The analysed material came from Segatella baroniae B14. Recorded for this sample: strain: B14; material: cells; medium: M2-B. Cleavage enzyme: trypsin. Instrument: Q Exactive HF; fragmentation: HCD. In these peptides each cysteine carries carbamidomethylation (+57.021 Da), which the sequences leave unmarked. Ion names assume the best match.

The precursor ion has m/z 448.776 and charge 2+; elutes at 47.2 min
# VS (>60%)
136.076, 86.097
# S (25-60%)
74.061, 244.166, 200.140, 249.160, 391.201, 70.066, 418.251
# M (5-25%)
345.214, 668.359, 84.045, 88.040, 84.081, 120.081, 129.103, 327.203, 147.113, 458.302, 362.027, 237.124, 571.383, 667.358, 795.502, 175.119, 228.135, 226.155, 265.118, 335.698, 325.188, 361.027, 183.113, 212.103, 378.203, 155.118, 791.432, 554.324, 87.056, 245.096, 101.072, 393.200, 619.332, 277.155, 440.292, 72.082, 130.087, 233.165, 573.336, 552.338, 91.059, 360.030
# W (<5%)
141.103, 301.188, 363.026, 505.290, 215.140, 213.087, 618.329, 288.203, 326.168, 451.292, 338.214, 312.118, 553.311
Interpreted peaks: 147.113 -> y1+ +K; 244.166 -> y2+ +P; 345.214 -> y3+ +T; 458.302 -> y4+ +I; 571.383 -> y5+ +I; 795.502 -> y7+ +Q(-nh3)I; 213.087 -> b2+ +TQ(-nh3); 326.168 -> b3+ +I; 552.338 -> b5+ +II; 129.103 -> y1-H2O+; 130.087 -> y1-NH3+; 226.155 -> y2-H2O+; 327.203 -> y3-H2O+; 440.292 -> y4-H2O+; 74.061 -> a1+; 451.292 -> int(Q(-nh3)III); 70.066 -> imm(P); 84.081 -> imm(K-NH3); 86.097 -> imm(L/I)
Leading candidate: TQ(-nh3)IIITPK
Probability: 35%
Alternatives: other 65%
Observed mass: 895.537 Da